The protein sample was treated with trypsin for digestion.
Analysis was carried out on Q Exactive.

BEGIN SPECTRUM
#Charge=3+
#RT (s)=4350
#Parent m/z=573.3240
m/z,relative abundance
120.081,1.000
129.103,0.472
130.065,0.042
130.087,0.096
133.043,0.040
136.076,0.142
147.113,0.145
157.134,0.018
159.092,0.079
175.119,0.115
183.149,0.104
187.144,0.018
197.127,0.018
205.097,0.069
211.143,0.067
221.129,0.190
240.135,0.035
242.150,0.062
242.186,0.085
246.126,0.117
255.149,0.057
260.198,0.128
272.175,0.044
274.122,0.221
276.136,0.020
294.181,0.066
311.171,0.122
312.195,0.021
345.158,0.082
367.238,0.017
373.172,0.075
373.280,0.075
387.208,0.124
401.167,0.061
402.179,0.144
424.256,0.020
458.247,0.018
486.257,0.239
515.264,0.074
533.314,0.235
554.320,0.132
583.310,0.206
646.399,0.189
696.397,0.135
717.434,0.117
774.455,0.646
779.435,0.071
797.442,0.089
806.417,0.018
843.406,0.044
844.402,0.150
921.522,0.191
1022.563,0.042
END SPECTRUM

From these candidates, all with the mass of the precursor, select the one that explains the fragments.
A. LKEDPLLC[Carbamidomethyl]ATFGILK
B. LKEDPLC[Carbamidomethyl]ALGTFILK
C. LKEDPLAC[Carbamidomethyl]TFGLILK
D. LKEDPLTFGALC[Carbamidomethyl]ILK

Option: D; peptide: LKEDPLTFGALC[Carbamidomethyl]ILK. Matches among the b and y ions: 9 for A, 9 for B, 9 for C and 15 for D.

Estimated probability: 0.99
Interpreted peaks: 120.081: imm(F), 129.103: y1-H2O+, 130.087: y1-NH3+, 133.043: imm(C(cam)), 147.113: y1+, 183.149: internal-PL-CO, 187.144: y3++, 205.097: internal-FG, 211.143: internal-PL, 242.150: internal-GAL, 242.186: b2+, 246.126: internal-LC[Carbamidomethyl]-CO, 260.198: y2+, 274.122: internal-LC[Carbamidomethyl], 276.136: internal-FGA, 294.181: internal-PLT-H2O, 312.195: internal-PLT, 345.158: internal-ALC[Carbamidomethyl], 373.172: internal-KED, 373.280: y3+, 387.208: internal-LC[Carbamidomethyl]I, 402.179: internal-GALC[Carbamidomethyl], 458.247: internal-ALC[Carbamidomethyl]I, 486.257: b4+, 533.314: y4+, 583.310: b5+, 646.399: y5+, 696.397: b6+, 717.434: y6+, 774.455: y7+, 779.435: b7-H2O+, 797.442: b7+, 921.522: y8+, 1022.563: y9+